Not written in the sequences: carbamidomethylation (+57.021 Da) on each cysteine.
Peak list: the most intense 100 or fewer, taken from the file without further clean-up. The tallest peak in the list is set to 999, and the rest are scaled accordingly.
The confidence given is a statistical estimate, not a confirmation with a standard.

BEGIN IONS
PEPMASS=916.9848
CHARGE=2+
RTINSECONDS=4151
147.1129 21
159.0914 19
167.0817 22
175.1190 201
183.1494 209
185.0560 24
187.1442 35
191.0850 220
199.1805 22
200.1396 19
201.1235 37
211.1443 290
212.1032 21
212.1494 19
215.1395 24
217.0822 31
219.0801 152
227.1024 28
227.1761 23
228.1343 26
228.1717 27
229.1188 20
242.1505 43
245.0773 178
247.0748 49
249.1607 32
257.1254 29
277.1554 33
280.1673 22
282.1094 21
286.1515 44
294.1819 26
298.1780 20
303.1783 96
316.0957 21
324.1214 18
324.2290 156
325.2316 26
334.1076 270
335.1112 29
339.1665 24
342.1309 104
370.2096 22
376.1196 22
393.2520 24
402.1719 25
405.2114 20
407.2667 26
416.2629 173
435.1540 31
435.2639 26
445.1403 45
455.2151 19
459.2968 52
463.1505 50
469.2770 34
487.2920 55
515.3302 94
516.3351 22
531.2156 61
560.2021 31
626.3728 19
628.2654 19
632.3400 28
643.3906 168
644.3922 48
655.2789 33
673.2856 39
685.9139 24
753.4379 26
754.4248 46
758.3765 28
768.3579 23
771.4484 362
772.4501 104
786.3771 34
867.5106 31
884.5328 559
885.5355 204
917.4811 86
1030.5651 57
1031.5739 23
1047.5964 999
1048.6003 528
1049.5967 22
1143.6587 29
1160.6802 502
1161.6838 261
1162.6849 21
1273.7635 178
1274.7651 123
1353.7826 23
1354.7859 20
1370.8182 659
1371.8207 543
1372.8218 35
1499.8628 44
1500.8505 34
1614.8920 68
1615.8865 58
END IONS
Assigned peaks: 175.1190 [y1]; 183.1494 [internal PL-28]; 191.0850 [a2]; 199.1805 [internal LL-28]; 200.1396 [internal QV-28]; 211.1443 [internal PL]; 212.1494 [internal PL+i]; 217.0822 [internal DE-28]; 219.0801 [b2]; 227.1024 [internal EP]; 227.1761 [internal LL]; 228.1343 [internal QV]; 242.1505 [internal LQ]; 245.0773 [internal DE]; 247.0748 [internal MD]; 249.1607 [internal LY-28]; 257.1254 [internal QQ]; 277.1554 [internal LY]; 286.1515 [y2-17]; 303.1783 [y2]; 316.0957 [b3-18]; 324.1214 [internal DEP-18]; 324.2290 [internal PLL]; 325.2316 [internal PLL+i]; 334.1076 [b3]; 335.1112 [b3+i]; 342.1309 [internal DEP]; 370.2096 [internal LQQ]; 376.1196 [internal MDE]; 405.2114 [internal YLQ]; 416.2629 [y3]; 435.1540 [a4]; 445.1403 [b4-18]; 455.2151 [internal DEPL]; 463.1505 [b4]; 469.2770 [internal LQQV]; 487.2920 [internal PLLY]; 515.3302 [y4]; 516.3351 [y4+i]; 560.2021 [b5]; 643.3906 [y5]; 644.3922 [y5+i]; 655.2789 [b6-18]; 673.2856 [b6]; 685.9139 [y11(2+)]; 754.4248 [y6-17]; 758.3765 [a7]; 768.3579 [b7-18]; 771.4484 [y6]; 772.4501 [y6+i]; 786.3771 [b7]; 867.5106 [y7-17]; 884.5328 [y7]; 885.5355 [y7+i]; 1030.5651 [y8-17]; 1031.5739 [y8-17+i]; 1047.5964 [y8]; 1048.6003 [y8+i]; 1049.5967 [y8+2i]; 1143.6587 [y9-17]; 1160.6802 [y9]; 1161.6838 [y9+i]; 1162.6849 [y9+2i]; 1273.7635 [y10]; 1274.7651 [y10+i]; 1353.7826 [y11-17]; 1354.7859 [y11-17+i]; 1370.8182 [y11]; 1371.8207 [y11+i]; 1372.8218 [y11+2i]; 1499.8628 [y12]; 1614.8920 [y13]; 1615.8865 [y13+i]
Ranking:
1) SMDEPLLYLQQVLQR	99%
Calculated mass: 1831.9502 Da
Precursor mass error: +2.6 ppm
Intensity explained: 92%
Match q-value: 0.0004
Precursor neutral mass: 1831.955 Da
Order not fixed by the main ion series: S1-M2

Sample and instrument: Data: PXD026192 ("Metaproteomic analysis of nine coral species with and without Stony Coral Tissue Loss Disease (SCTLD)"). Recorded for this sample: organism: Meandrina meandrites; material: coral nubbin (tissue with skeleton). The enzyme used for digestion was trypsin. The spectra were recorded on Orbitrap Fusion Lumos.